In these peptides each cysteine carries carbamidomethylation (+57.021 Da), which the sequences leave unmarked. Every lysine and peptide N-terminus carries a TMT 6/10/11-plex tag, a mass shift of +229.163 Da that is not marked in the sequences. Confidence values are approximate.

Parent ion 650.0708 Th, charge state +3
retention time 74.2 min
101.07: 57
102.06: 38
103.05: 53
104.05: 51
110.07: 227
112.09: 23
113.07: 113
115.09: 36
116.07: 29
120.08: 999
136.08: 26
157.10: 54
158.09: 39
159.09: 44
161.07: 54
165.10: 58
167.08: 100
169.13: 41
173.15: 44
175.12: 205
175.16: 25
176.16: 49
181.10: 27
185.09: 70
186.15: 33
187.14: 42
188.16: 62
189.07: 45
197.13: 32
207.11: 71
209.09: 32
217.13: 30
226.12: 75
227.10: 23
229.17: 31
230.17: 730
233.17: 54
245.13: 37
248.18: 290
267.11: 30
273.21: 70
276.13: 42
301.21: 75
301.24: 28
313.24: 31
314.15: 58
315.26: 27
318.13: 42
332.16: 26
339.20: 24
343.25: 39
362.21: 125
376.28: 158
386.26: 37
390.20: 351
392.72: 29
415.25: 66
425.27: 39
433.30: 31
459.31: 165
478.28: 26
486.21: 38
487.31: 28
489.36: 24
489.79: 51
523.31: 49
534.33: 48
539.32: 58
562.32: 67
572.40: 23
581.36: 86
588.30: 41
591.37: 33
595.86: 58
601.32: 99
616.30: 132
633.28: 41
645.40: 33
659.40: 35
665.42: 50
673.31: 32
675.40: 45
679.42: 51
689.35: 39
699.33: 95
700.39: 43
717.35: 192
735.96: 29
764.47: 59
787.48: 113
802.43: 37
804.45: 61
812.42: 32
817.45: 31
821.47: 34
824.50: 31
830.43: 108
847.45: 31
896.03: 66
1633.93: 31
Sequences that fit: {"ANFLEKPVLGFVR": 0.90}
Calculated mass: 1947.1711 Da
Mass error: +10.0 ppm
Matched intensity: 42%
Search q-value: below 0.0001
Species: Mus musculus
Measured neutral mass: 1947.191 Da
Order not fixed by the main ion series: P7-V8, F11-V12
Peak identities: imm(E) (102.06) | imm(R-NH3) (112.09) | imm(F) (120.08) | y1-NH3 (158.09) | y1 (175.12) | intact tag (230.17) | a1 (273.21) | b1 (301.21) | internal FLE (390.20) | b2 (415.25) | y4 (478.28) | a3 (534.33) | b3 (562.32) | b6++ (581.36) | y5 (591.37) | b4 (675.40) | b8++ (679.42) | b9++ (735.96) | b10++ (764.47) | y7 (787.48) | b5 (804.45)

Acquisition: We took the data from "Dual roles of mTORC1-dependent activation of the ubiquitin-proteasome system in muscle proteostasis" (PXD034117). Origin (species): Mus musculus. Experimental condition: material: skeletal muscle. The proteins underwent trypsin digestion. The instrument in this experiment was Q Exactive HF.